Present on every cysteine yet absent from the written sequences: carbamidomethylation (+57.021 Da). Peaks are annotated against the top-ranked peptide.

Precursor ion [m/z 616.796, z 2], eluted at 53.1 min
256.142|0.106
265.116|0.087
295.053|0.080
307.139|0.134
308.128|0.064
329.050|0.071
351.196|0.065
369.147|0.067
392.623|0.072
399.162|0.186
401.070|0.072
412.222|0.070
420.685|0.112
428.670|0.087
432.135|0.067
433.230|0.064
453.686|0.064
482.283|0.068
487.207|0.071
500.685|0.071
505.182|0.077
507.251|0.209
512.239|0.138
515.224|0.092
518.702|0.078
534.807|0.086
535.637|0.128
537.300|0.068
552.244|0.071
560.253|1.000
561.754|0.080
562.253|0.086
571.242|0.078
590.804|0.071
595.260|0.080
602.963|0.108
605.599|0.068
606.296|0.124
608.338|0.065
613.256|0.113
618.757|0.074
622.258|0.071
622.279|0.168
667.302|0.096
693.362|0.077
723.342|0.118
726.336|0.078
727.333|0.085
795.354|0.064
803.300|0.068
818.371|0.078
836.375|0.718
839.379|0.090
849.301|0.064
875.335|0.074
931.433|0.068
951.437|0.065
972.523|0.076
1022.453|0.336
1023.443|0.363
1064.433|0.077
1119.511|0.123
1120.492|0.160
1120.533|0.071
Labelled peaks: 307.139: y2 +CK, 507.251: y4 +TV, 622.279: y5 +D, 836.375: y7 +DV, 1022.453: y8 +W, 1119.511: y9 +P, 560.253: y9 2+, 512.239: b4, 726.336: b6 +VD, 818.371: y7-H2O, 399.162: PWD internal, 613.256: PWDVD internal
Rank 1: LPWDVDTVCK
Assignment confidence: tentative, 50%
Other possibilities: IPWDVDTVCK - tentative, 50%
Measured neutral mass: 1231.577 Da

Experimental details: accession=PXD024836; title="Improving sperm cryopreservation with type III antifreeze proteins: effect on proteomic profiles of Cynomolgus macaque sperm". Experimental condition: organism: Macaca fascicularis; material: sperm. Cleaved with trypsin. Spectra from timsTOF Pro.